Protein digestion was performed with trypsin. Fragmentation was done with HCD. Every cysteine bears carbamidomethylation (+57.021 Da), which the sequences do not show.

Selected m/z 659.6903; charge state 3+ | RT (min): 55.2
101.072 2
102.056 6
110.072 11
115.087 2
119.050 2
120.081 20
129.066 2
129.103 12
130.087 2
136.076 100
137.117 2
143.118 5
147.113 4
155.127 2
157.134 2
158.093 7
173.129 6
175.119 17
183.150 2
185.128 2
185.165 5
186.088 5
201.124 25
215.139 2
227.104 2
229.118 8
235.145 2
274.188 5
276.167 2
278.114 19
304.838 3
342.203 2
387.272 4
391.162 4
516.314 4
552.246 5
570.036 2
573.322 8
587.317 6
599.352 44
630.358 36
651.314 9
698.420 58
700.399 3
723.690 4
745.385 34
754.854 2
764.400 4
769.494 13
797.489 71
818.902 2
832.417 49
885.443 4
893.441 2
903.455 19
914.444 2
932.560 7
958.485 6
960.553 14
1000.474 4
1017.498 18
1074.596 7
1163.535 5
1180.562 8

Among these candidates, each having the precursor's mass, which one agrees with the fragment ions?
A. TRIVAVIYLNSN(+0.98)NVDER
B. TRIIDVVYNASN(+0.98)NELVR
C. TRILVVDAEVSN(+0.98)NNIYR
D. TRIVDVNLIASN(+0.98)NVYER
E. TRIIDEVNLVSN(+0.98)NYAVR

Answer: B

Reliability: confident
Peak identities: imm. Y (136.076), b7 (797.489), b6 (698.420), y7 (832.417), b5 (599.352), y5 (630.358), y6 (745.385), internal ID-CO (201.124), y8 (903.455), internal YN (278.114), y9 (1017.498), y1 (175.119), b8 (960.553), a7 (769.494), b10++ (573.322), y10 (1180.562), internal ID (229.118), y1-NH3 (158.093), a8 (932.560), b9 (1074.596), imm. E (102.056), y2 (274.188), y10-NH3 (1163.535), internal NA (186.088), y8-H2O (885.443), y9-NH3 (1000.474), y4 (516.314), y3 (387.272), internal IID (342.203)